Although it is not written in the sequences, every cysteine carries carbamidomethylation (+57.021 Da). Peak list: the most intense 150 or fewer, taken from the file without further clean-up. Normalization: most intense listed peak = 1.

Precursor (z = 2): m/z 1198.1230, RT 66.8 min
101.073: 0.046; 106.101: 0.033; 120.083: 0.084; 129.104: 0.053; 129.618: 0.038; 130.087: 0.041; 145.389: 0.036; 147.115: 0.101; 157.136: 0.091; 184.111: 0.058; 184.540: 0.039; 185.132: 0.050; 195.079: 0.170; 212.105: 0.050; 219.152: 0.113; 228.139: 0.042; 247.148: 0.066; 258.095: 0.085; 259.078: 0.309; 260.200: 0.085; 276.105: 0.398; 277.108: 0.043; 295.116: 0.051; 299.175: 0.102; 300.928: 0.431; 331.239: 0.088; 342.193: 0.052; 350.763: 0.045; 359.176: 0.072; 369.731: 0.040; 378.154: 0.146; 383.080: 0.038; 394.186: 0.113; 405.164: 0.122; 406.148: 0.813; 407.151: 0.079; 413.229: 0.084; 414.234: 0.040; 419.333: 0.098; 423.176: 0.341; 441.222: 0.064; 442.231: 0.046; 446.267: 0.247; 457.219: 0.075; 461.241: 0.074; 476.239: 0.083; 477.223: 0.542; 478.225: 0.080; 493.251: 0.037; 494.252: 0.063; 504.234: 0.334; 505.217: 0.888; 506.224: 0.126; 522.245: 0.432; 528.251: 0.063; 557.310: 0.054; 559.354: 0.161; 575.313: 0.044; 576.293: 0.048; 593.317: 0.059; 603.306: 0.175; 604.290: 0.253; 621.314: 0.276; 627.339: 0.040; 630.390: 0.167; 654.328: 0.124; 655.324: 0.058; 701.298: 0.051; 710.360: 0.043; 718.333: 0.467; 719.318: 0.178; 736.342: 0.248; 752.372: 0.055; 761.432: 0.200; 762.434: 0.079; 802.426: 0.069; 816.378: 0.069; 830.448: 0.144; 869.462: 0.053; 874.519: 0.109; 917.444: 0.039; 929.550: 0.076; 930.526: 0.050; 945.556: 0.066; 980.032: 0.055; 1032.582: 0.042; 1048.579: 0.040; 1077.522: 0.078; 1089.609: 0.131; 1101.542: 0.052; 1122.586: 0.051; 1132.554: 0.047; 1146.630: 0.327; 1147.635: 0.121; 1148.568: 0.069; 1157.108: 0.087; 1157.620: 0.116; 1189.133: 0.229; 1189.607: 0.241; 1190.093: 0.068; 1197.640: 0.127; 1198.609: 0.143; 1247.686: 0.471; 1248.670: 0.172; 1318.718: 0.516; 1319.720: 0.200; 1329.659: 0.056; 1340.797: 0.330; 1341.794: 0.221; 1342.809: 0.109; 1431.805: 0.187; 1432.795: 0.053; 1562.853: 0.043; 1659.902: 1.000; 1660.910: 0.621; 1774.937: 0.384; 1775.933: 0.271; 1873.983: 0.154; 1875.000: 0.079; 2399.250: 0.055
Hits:
1) QM[Oxidation]FVVDPMLATGGSAIMAIDALK [0.99]
Modifications: oxidation on M2
Chemical formula: C105H175N25O32S3
Calculated mass: 2394.1997 Da
Share of listed intensity explained: 72%
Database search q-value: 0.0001
Protein: Uracil phosphoribosyltransferase (upp, A0AAW9K1K4)
Protein positions: 126-148
Protein's organism: Carnobacterium maltaromaticum
Stretches of unproven order: Q1-M2
Matched peaks: y1 at 147.115, y2 at 260.200, y3 at 331.239, y4 at 446.267, y5 at 559.354, y6 at 630.390, y7 at 761.432, y8 at 874.519, y9 at 945.556, y10 at 1032.582, y11 at 1089.609, y12 at 1146.630, y13 at 1247.686, y14 at 1318.718, y15 at 1431.805, y16 at 1562.853, y17 at 1659.902, y17^2 at 830.448, y18 at 1774.937, y19 at 1873.983, b2 at 276.105, b3 at 423.176, b4 at 522.245, b5 at 621.314, b6 at 736.342, b9 at 1077.522, b10 at 1148.568, y1-H2O at 129.104, y1-NH3 at 130.087, b2-CH4SO at 212.105, b2-H2O at 258.095, b2-NH3 at 259.078, b3-CH4SO at 359.176, b3-H2O at 405.164, b3-NH3 at 406.148, b4-H2O at 504.234, b4-NH3 at 505.217, b5-H2O at 603.306, b5-NH3 at 604.290, b6-H2O at 718.333, b6-NH3 at 719.318, b7-NH3 at 816.378, a1 at 101.073, a4 at 494.252, a5 at 593.317, precursor-NH3^2 at 1189.607, internal-LA-CO at 157.136, internal-LA at 185.132, internal-FV-CO at 219.152, internal-FV at 247.148, internal-M[Oxidation]F at 295.116, internal-M[Oxidation]FV at 394.186, internal-PMLA at 413.229, internal-DPML at 457.219, internal-M[Oxidation]FVV at 493.251, F immonium at 120.083, b2+i at 277.108, b3-NH3+i at 407.151, internal-PMLA+i at 414.234, b4-NH3+i at 506.224, y7+i at 762.434, y12+i at 1147.635, y14+i at 1319.720, y17+i at 1660.910, y18+i at 1775.933, y19+i at 1875.000

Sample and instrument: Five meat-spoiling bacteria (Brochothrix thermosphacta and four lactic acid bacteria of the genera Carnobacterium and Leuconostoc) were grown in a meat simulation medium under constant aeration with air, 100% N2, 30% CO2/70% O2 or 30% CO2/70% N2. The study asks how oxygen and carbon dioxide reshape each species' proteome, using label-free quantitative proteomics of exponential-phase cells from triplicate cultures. The sample: material: bacterial cells; medium: meat simulation medium; time: exponential growth phase. Protease for the digest: trypsin. Instrument: Q Exactive HF-X; fragmentation: HCD.